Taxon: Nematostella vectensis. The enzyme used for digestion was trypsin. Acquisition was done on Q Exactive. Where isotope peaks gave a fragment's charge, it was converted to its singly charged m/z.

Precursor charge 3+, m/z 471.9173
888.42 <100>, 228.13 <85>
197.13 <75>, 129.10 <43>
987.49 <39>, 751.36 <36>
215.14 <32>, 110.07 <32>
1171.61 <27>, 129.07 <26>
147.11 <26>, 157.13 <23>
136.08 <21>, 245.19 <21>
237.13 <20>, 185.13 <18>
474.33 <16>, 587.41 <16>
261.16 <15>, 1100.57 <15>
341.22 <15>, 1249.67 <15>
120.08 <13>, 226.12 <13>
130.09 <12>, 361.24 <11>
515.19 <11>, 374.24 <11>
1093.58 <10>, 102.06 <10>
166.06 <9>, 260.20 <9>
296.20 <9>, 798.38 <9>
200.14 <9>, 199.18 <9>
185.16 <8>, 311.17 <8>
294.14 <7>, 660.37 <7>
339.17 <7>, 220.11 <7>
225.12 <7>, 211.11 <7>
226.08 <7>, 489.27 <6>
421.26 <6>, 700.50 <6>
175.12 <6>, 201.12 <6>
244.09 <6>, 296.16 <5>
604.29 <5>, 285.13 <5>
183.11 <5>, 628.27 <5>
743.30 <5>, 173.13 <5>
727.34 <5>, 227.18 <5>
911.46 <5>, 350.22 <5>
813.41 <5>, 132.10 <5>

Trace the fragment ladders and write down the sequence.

In neutral form, the 3+ precursor at m/z 471.9173 has a mass of 1412.730 Da.

y series, C-terminal residue first, counted from water plus a proton (19.018):
y1 147.11: +128.09 = K
y2 261.16: +114.05 = N
y3 374.24: +113.08 = L/I
y4 489.27: +115.03 = D
y5 604.29: +115.02 = D
y6 751.36: +147.07 = F
y7 888.42: +137.06 = H
y8 987.49: +99.07 = V
y9 1100.57: +113.08 = L/I
y10 1171.61: +71.04 = A
Beyond the last y ion, up to the whole peptide (MH+): 242.13 = a gap (could be E + L/I, or K + N, in either order)

From these steps alone: <242.13>ALVHFDDLNK. I and L are not distinguished.

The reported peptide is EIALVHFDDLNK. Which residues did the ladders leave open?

Gap 242.13 -> EI (242.127)
The peptide's calculated mass is 1412.730 Da.

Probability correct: 99%
Fragment ions: a(1) at 102.06; Imm-H at 110.07; Imm-F at 120.08; y(1)-H2O at 129.10; y(1)-NH3 at 130.09; y(1) at 147.11; a(2) at 215.14; b(2)-H2O at 225.12; y(2) at 261.16; b(3)-H2O at 296.16; internal LVH at 350.22; y(3) at 374.24; internal ALVH at 421.26; y(4) at 489.27; internal HFDD at 515.19; y(5) at 604.29; y(6) at 751.36; y(7) at 888.42; y(8) at 987.49; y(9) at 1100.57; y(10) at 1171.61